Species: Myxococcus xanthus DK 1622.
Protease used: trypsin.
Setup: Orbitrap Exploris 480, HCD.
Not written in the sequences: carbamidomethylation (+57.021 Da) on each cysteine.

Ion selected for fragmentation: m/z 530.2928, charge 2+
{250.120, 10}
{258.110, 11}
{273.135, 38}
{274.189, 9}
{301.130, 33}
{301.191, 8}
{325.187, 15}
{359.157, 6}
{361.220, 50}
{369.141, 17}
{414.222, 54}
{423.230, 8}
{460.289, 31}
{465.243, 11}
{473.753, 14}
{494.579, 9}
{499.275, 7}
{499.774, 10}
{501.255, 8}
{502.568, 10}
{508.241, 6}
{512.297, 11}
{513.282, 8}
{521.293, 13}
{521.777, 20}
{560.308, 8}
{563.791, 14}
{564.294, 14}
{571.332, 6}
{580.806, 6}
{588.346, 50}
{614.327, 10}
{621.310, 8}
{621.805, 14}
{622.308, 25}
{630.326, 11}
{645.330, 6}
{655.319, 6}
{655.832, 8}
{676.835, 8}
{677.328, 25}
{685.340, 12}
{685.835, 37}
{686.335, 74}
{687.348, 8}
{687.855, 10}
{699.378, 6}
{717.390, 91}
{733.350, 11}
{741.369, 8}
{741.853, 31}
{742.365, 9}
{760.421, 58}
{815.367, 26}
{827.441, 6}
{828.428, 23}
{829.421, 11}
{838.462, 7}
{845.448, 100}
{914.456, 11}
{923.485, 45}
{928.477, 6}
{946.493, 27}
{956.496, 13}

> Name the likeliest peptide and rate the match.
LTQEQVSVR [secure]

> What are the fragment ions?
* 845.448 = y(7)
* 717.390 = y(6)
* 414.222 = y(7)-H2O++
* 361.220 = y(3)
* 588.346 = y(5)
* 460.289 = y(4)
* 946.493 = y(8)
* 828.428 = y(7)-NH3
* 521.777 = prec-NH3++
* 325.187 = b(3)-H2O
* 473.753 = y(8)++
* 521.293 = prec-H2O++
* 258.110 = int. QE
* 465.243 = y(8)-NH3++
* 274.189 = y(2)
* 423.230 = y(7)++
* 359.157 = int. TQE
* 699.378 = b(6)
* 827.441 = y(7)-H2O
* 928.477 = y(8)-H2O
Likely interfering peptide: HYSLGQEVK/2 at m/z 530.77, with b(2) 301.130, y(5) 560.308, y(7) 760.421, b(7) 815.367, y(8) 923.485